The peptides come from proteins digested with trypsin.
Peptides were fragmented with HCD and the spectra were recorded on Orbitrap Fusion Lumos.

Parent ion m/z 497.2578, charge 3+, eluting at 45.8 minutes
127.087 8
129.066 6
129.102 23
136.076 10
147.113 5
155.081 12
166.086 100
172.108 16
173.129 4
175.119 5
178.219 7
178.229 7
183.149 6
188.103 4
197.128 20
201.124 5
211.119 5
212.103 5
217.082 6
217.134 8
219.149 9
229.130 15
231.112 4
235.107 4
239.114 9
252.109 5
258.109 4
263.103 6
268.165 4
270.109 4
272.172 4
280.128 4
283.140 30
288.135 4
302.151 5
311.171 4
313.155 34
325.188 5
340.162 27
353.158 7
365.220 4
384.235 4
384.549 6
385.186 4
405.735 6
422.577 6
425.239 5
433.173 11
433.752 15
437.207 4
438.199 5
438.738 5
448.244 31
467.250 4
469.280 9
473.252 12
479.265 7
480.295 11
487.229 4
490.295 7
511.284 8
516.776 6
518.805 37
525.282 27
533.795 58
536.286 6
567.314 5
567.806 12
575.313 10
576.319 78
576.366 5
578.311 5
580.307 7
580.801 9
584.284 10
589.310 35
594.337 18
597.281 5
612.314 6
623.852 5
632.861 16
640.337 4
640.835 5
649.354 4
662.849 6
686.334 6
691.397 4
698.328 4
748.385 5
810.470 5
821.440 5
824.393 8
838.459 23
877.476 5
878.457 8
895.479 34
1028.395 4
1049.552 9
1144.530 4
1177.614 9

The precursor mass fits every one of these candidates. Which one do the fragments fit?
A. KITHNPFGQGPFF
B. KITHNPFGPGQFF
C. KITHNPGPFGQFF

Answer: B
Ion types: b and y; matched: 11 for A, 13 for B and 10 for C.

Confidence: confident
Ions assigned: 166.086 is y1, 313.155 is y2, 480.295 is b4, 594.337 is b5, 691.397 is b6, 838.459 is b7, 895.479 is b8, 448.244 is b8^2, 1049.552 is b10, 525.282 is b10^2, 1177.614 is b11, 589.310 is b11^2, 662.849 is b12^2, 821.440 is b7-NH3, 877.476 is b8-H2O, 878.457 is b8-NH3, 580.307 is b11-H2O^2, 580.801 is b11-NH3^2, 127.087 is internal-GP-CO, 155.081 is internal-GP, 211.119 is internal-TH-CO, 212.103 is internal-NP, 239.114 is internal-TH, 252.109 is internal-HN, 283.140 is internal-PGQ, 302.151 is internal-PFG, 340.162 is internal-GPGQ, 353.158 is internal-THN, 584.284 is internal-PFGPGQ